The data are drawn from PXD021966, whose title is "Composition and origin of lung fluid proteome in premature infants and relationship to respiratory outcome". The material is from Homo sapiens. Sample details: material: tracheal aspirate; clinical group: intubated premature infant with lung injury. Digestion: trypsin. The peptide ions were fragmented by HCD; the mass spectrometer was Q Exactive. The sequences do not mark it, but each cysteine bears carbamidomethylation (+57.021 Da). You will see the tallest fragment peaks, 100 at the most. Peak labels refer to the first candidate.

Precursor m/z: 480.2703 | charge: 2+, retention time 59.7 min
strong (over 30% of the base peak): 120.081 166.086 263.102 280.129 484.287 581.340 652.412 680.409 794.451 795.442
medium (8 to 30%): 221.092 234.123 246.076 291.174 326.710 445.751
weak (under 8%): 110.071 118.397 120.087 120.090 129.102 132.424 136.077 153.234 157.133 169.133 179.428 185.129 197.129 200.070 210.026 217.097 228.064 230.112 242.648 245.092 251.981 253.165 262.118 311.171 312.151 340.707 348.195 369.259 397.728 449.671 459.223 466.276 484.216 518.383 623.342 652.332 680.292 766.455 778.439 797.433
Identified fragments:
* 166.086 = y1
* 280.129 = y2
* 369.259 = b3
* 484.287 = b4
* 242.648 = b4++
* 581.340 = b5
* 291.174 = b5++
* 680.409 = b6
* 340.707 = b6++
* 794.451 = b7
* 397.728 = b7++
* 262.118 = y2-H2O
* 263.102 = y2-NH3
* 459.223 = y4-NH3
* 253.165 = b2-NH3
* 466.276 = b4-H2O
* 652.412 = a6
* 766.455 = a7
* 169.133 = internal PV-CO
* 197.129 = internal PV
* 311.171 = internal PVN
* 120.081 = Imm-F
Shortlist:
#1 LRVDPVNF - highly likely
Modified residues: none; Formula: C44H70N12O12; Monoisotopic mass: 958.5236 Da; Mass error: +2.5 ppm; Explained intensity: 77%; Cleavages seen: 5 of 7; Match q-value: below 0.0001; Observed mass: 958.526 Da; Peptide ends: one end was not made by the enzyme; Order not fixed by the main ion series: L1-V3